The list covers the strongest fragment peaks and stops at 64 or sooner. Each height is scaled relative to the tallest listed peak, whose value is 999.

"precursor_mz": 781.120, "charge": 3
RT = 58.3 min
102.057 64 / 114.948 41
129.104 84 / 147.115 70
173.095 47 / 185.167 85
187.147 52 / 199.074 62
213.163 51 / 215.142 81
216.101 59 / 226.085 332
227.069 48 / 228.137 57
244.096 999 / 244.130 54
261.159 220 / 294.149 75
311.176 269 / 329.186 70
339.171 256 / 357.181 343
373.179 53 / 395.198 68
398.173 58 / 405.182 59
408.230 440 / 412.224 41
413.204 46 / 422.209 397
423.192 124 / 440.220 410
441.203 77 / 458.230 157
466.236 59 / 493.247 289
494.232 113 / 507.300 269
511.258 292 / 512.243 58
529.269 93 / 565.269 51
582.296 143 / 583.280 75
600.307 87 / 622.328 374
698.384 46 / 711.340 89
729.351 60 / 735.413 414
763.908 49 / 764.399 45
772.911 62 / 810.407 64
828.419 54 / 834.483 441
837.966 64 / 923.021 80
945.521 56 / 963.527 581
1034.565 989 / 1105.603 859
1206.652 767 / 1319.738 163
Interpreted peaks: 945.521 = y8, 837.966 = y16^2+, 923.021 = y18^2+ +GI, 213.163 = b2 +VL, 600.307 = y5-H2O, 185.167 = a2
Interpretation: VLNGLGIAIVSTSNGLLTDKEAR
ID confidence: 0.60

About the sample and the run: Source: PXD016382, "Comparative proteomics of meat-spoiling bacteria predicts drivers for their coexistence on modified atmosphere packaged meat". Proteins were proteolysed with trypsin. The spectra come from Q Exactive HF-X, and fragmentation was by HCD.